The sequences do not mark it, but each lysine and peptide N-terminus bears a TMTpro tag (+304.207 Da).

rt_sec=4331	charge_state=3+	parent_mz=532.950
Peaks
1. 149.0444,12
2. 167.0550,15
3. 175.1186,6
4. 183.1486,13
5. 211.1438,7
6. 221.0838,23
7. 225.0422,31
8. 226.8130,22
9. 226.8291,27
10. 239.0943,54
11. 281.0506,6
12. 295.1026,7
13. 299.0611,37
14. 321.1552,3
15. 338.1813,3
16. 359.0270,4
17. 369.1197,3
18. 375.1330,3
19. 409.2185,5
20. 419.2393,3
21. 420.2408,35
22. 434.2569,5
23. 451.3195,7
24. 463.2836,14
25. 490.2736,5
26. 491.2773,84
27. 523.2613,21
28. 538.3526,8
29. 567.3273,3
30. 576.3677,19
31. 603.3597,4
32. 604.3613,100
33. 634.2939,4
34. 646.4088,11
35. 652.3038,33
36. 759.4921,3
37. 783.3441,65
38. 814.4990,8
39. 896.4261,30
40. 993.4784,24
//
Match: DALPLMENAYR - 99%
Modifications: only the fixed ones
Chemical formula: C64[13C]7H114N16[15N]2O21S
Monoisotopic mass: 1595.8302 Da
Share of listed intensity explained: 62%
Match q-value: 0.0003
Neutral mass: 1595.828 Da
Peak annotations:
  175.1186 y(1)
  338.1813 y(2)
  409.2185 y(3)
  523.2613 y(4)
  652.3038 y(5)
  783.3441 y(6)
  896.4261 y(7)
  993.4784 y(8)
  420.2408 b(1)
  491.2773 b(2)
  604.3613 b(3)
  814.4990 b(5)
  321.1552 y(2)-NH3
  634.2939 y(5)-H2O
  463.2836 a(2)
  576.3677 a(3)
  183.1486 int. LP-CO
  211.1438 int. LP
  375.1330 int. MEN

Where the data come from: Proteolysis was carried out with trypsin. The data come from Orbitrap Fusion Lumos.